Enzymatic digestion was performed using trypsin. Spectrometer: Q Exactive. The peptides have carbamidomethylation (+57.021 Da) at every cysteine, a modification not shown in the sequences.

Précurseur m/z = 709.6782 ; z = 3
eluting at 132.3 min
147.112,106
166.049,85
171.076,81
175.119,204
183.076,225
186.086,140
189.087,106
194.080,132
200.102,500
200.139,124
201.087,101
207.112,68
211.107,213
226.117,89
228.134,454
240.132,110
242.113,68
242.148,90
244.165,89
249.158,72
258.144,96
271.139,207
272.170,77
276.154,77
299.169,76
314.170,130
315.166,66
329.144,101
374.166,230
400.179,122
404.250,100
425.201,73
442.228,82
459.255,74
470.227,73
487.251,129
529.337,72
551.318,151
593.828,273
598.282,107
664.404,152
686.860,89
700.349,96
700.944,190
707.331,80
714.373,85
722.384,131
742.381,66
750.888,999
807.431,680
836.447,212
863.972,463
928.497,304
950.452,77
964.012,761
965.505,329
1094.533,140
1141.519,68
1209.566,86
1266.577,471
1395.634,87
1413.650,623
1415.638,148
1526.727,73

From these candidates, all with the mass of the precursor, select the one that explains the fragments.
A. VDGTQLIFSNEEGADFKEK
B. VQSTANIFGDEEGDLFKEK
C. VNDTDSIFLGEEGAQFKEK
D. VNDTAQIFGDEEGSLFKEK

B, which is VQSTANIFGDEEGDLFKEK. b and y ion matches: 4 for A, 18 for B, 6 for C and 7 for D.

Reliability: 99%
Labelled peaks:
- 147.112: y1
- 276.154: y2
- 404.250: y3
- 551.318: y4
- 664.404: y5
- 836.447: y7
- 965.505: y8
- 1094.533: y9
- 1209.566: y10
- 1266.577: y11
- 1413.650: y12
- 707.331: y12^2
- 1526.727: y13
- 950.452: y17^2
- 228.134: b2
- 315.166: b3
- 487.251: b5
- 714.373: b7
- 258.144: y2-H2O
- 1395.634: y12-H2O
- 211.107: b2-NH3
- 470.227: b5-NH3
- 200.139: a2
- 459.255: a5
- 299.169: int. ANI
- 374.166: int. STAN